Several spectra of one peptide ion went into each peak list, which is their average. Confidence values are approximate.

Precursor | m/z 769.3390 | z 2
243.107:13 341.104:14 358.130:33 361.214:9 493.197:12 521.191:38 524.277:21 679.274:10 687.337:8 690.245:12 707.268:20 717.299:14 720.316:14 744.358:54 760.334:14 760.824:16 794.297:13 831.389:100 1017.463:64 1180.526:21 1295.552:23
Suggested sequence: NQDYWSGYYVSR (99%)
Chemical formula: C70H92N18O22 | Theoretical neutral mass: 1536.6634 Da | Bond coverage: 8 of 11 | Order taken from the database: N1-Q2, V10-R12
Explained peaks: 361.21 = y3, 524.28 = y4, 687.34 = y5, 744.36 = y6, 831.39 = y7, 1017.46 = y8, 1180.53 = y9, 1295.55 = y10, 243.11 = b2, 358.13 = b3, 521.19 = b4, 707.27 = b5, 794.30 = b6, 341.10 = b3-17, 690.25 = b5-17, 493.20 = a4, 679.27 = a5, 760.82 = precursor-17^2

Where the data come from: In terms of species, the sample is from Zea mays. Method used for fragmentation: CID.